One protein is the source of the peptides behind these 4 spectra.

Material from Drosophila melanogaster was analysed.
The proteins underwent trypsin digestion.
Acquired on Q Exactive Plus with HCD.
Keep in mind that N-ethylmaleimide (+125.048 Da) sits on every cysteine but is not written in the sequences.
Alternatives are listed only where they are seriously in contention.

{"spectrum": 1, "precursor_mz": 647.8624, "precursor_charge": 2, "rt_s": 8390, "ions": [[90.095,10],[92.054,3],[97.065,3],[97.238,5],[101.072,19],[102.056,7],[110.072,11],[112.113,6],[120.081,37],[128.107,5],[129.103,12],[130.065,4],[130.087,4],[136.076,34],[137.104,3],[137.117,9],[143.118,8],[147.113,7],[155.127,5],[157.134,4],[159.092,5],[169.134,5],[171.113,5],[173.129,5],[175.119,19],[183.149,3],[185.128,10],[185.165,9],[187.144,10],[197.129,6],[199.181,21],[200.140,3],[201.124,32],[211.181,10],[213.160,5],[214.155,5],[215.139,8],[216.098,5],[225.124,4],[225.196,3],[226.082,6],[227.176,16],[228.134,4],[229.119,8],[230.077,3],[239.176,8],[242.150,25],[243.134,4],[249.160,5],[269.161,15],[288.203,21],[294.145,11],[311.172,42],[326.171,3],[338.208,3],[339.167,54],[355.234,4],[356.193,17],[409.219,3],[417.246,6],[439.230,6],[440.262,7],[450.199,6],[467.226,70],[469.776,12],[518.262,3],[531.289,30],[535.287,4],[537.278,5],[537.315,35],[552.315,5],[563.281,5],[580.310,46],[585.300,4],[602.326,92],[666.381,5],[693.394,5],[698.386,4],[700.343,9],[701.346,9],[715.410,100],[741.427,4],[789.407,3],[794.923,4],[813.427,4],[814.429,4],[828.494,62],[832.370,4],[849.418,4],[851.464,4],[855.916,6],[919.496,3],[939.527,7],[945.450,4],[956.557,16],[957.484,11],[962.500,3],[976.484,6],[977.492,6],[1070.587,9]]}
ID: [Gln->pyro-Glu]-QNIQLLANELR (prob. 0.99)
Peak annotations:
- 101.072: Q immonium
- 102.056: E immonium
- 157.134: int(LA-28)
- 175.119: y1
- 185.128: int(LA)
- 199.181: int(LL-28)
- 200.140: int(NI-28)
- 214.155: int(IQ-28)
- 215.139: int(EL-28)
- 225.124: int(EL-18)
- 226.082: b2
- 227.176: int(LL)
- 228.134: int(NI)
- 242.150: int(IQ)
- 243.134: int(EL)
- 288.203: y2
- 311.172: a3
- 339.167: b3
- 355.234: int(IQL)
- 356.193: int(NIQ)
- 417.246: y3
- 439.230: a4
- 450.199: b4-17
- 467.226: b4
- 469.776: y8-18(2+)
- 531.289: y4
- 552.315: a5
- 563.281: b5-17
- 580.310: b5
- 585.300: y5-17
- 602.326: y5
- 693.394: b6
- 698.386: y6-17
- 715.410: y6
- 828.494: y7
- 939.527: y8-17
- 956.557: y8

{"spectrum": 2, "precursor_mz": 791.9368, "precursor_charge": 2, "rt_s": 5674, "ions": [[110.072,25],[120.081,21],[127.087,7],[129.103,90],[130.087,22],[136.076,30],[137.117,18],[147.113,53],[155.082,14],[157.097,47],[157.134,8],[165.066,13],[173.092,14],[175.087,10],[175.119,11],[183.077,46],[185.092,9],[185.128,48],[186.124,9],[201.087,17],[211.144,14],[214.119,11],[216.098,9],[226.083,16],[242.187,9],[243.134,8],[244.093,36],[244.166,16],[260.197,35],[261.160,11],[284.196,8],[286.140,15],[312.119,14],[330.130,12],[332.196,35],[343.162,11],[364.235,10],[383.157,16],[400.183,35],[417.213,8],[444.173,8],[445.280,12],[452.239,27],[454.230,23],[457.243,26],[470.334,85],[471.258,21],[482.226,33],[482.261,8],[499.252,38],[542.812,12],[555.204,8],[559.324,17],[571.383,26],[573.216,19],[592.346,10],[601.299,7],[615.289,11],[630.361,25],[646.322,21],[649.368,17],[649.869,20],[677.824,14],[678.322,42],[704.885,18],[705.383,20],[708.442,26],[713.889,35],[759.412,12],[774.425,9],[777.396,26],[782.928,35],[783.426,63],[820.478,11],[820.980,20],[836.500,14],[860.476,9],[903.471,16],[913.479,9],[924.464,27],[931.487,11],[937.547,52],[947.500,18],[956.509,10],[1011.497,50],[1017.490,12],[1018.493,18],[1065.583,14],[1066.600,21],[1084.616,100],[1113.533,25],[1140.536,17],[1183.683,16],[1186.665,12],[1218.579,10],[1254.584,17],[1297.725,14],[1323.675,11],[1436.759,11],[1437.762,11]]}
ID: GVENVFTQHTPLLK (prob. 0.99)
Peak annotations:
- 110.072: H immonium
- 120.081: F immonium
- 129.103: a2
- 130.087: y1-17
- 147.113: y1
- 157.097: b2
- 186.124: int(NV-28)
- 211.144: int(PL)
- 214.119: int(NV)
- 216.098: int(EN-28)
- 226.083: int(EN-18)
- 242.187: y2-18
- 244.093: int(EN)
- 260.197: y2
- 286.140: b3
- 343.162: int(VEN)
- 383.157: b4-17
- 400.183: b4
- 470.334: y4
- 471.258: a5
- 482.226: b5-17
- 499.252: b5
- 542.812: y9(2+)
- 571.383: y5
- 592.346: y10(2+)
- 646.322: b6
- 649.368: y11(2+)
- 649.869: y11(2+) isotope
- 704.885: y12-18(2+)
- 705.383: y12-17(2+)
- 708.442: y6
- 713.889: y12(2+)
- 782.928: prec-18(2+)
- 783.426: prec-17(2+)
- 836.500: y7
- 937.547: y8
- 1066.600: y9-18
- 1084.616: y9
- 1113.533: b10
- 1183.683: y10
- 1297.725: y11
- 1323.675: b12
- 1436.759: b13
- 1437.762: b13 isotope

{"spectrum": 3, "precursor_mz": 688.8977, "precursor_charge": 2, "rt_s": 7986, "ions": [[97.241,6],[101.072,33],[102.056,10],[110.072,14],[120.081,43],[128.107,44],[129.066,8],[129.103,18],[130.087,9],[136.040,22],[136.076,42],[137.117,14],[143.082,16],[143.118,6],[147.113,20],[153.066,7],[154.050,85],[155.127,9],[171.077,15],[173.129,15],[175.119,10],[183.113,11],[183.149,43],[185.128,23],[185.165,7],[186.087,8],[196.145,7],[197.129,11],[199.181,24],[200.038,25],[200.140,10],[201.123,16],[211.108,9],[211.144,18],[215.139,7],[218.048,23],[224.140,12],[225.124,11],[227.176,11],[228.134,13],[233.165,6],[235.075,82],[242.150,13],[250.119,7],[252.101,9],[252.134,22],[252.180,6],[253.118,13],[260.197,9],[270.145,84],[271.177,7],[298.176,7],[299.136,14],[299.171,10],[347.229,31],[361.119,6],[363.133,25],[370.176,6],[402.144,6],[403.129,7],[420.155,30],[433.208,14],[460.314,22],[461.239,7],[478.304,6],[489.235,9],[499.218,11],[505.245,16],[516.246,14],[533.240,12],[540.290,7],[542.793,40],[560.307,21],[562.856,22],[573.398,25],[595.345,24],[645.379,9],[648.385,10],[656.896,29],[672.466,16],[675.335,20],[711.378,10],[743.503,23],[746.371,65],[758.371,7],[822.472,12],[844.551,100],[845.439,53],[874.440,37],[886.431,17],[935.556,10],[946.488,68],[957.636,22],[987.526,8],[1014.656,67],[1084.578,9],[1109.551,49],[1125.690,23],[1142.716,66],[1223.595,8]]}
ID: SM[Oxidation]QGITAVLLSLK (prob. 0.99)
Peak annotations:
- 101.072: Q immonium
- 129.103: y1-18
- 130.087: y1-17
- 147.113: y1
- 171.077: b2-64
- 235.075: b2
- 260.197: y2
- 299.136: b3-64
- 299.171: int(QGI)
- 347.229: y3
- 363.133: b3
- 402.144: b4-18
- 403.129: b4-17
- 420.155: b4
- 460.314: y4
- 505.245: a5
- 533.240: b5
- 562.856: y11-18(2+)
- 573.398: y5
- 645.379: y12(2+)
- 656.896: prec-64(2+)
- 672.466: y6
- 743.503: y7
- 844.551: y8
- 957.636: y9
- 1014.656: y10
- 1125.690: y11-17
- 1142.716: y11

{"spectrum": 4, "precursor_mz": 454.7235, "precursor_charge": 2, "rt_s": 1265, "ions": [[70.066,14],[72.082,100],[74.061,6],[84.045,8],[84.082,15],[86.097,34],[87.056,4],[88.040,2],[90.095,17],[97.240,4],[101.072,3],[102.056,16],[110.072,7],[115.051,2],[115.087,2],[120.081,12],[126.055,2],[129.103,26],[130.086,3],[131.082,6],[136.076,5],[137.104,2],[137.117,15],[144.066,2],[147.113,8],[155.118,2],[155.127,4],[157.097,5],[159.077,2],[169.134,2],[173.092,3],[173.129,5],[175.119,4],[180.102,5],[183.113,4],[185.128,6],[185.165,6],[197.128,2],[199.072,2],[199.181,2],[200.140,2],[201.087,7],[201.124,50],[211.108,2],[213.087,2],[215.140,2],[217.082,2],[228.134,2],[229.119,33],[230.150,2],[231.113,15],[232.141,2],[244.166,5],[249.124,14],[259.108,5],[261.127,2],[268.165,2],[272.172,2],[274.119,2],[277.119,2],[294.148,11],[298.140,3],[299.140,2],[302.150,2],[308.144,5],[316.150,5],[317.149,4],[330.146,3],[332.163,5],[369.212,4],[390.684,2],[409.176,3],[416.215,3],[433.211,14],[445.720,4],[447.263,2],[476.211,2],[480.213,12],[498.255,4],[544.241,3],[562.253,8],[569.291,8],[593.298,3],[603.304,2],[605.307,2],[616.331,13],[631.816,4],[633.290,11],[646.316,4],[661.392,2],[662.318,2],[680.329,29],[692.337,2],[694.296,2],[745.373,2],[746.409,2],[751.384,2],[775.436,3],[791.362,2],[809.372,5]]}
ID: VESIADM[Oxidation]K (prob. 0.99)
Peak annotations:
- 72.082: V immonium
- 84.045: E-18 immonium
- 84.082: K-17 immonium
- 86.097: L/I immonium
- 88.040: D immonium
- 102.056: E immonium
- 129.103: y1-18
- 130.086: y1-17
- 147.113: y1
- 185.128: int(IA)
- 199.072: int(ES-18)
- 201.124: a2
- 211.108: b2-18
- 217.082: int(ES)
- 229.119: b2
- 230.150: y2-64
- 277.119: y2-17
- 294.148: y2
- 298.140: b3-18
- 316.150: b3
- 409.176: y3
- 416.215: y4-64
- 445.720: prec-18(2+)
- 480.213: y4
- 593.298: y5
- 616.331: y6-64
- 662.318: y6-18
- 680.329: y6
- 745.373: y7-64
- 791.362: y7-18
- 809.372: y7

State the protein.
Vacuolar protein sorting-associated protein 45 (Vps45, Q9VHB5).

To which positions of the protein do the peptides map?
QNIQLLANELR (78-88), SMQGITAVLLSLK (159-171), VESIADMK (308-315), GVENVFTQHTPLLK (461-474).

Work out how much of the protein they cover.
Coverage 8% (46/574 residues).